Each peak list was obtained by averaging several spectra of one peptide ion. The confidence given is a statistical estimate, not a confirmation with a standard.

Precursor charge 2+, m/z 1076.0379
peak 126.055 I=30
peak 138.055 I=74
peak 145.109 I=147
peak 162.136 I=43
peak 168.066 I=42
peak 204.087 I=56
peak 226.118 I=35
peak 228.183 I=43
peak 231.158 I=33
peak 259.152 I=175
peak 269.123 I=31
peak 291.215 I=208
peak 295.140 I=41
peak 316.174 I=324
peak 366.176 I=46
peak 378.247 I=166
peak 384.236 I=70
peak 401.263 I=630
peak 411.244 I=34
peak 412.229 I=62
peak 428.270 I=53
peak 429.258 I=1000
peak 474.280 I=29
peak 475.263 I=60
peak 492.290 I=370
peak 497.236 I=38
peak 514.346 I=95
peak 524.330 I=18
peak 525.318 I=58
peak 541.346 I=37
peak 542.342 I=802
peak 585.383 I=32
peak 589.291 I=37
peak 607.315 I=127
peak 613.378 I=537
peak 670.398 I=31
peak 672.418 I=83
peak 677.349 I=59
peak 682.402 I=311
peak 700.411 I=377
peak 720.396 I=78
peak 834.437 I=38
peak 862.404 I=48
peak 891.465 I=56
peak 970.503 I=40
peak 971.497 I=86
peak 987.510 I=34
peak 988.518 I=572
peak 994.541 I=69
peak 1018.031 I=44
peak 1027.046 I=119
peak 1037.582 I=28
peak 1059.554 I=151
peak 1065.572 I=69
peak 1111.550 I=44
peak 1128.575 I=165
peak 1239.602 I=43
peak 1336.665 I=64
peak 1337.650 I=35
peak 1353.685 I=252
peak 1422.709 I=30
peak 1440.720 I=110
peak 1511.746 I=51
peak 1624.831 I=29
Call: [+144.1021]-NGILASPQS[+79.9663]APGNLDNSK[+144.1021] (0.99)
Molecular formula: C82[13C]6H148N25[15N]2O33P
Calculated mass: 2150.0612 Da
Explained intensity: 89%
Backbone bonds with an ion: 15 of 17
Annotation: 429.258 [b3], 542.342 [b4], 401.263 [a3], 988.518 [y8], 613.378 [b5], 700.411 [b6], 492.290 [y3], 316.174 [b2], 682.402 [b6-H2O], 1353.685 [y12-H3PO4], 291.215 [y1], 259.152 [b1], 378.247 [y2], 1128.575 [y10-H3PO4], 1059.554 [y9], 145.109 [intact tag], 607.315 [y4], 1027.046 [precursor-H3PO4++], 1440.720 [y13-H3PO4], 514.346 [a4], 971.497 [y8-NH3], 672.418 [a6], 720.396 [y5], 994.541 [b9-H3PO4], 1065.572 [b10-H3PO4], 412.229 [b3-NH3], 475.263 [y3-NH3], 677.349 [y12-H3PO4++], 525.318 [b4-NH3], 891.465 [y7], 1511.746 [y14-H3PO4], 970.503 [y8-H2O], 497.236 [internal PGNLD], 834.437 [y6], 226.118 [internal PQ], 411.244 [b3-H2O], 231.158 [a1], 585.383 [a5], 269.123 [internal PGN], 474.280 [y3-H2O], 1624.831 [y15-H3PO4], 524.330 [b4-H2O]

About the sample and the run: The sample was obtained from Mus musculus. Ions fragmented via HCD.